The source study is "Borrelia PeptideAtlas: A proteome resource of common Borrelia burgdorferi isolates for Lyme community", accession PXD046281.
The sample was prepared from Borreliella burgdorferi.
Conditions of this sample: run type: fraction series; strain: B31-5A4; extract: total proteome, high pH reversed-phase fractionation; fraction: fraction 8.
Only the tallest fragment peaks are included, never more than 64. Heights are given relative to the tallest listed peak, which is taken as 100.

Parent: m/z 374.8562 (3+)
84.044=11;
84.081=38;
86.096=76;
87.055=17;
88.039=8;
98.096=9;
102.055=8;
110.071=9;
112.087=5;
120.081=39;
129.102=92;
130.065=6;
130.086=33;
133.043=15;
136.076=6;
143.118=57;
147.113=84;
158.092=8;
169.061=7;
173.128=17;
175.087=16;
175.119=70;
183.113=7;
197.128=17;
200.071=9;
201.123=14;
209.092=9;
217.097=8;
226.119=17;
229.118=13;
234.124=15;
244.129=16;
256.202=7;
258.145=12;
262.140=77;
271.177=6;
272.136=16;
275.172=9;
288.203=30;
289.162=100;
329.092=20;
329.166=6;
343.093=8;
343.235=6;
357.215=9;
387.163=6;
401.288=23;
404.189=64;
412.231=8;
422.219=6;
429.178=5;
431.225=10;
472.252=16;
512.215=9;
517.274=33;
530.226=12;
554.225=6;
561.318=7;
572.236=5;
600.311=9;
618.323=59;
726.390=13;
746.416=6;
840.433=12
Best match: NFDKTLN(+0.98)NR (98%)
PTMs: deamidation on N7 | Share of listed intensity explained: 43% | Neutral mass: 1121.547 Da | Order taken from the database: N1-F2
Labelled peaks: {"y1": 175.119, "y2": 289.162, "y3": 404.189, "y4": 517.274, "y5": 618.323, "y6": 746.416, "y7++": 431.225, "y1-NH3": 158.092, "y2-NH3": 272.136, "y3-NH3": 387.163, "y5-H2O": 600.311, "y7-H2O++": 422.219, "a1": 87.055, "a2": 234.124, "KTL internal": 343.235, "imm. K-NH3": 84.081, "imm. L/I": 86.096, "imm. D": 88.039, "imm. R-NH3": 112.087, "imm. F": 120.081}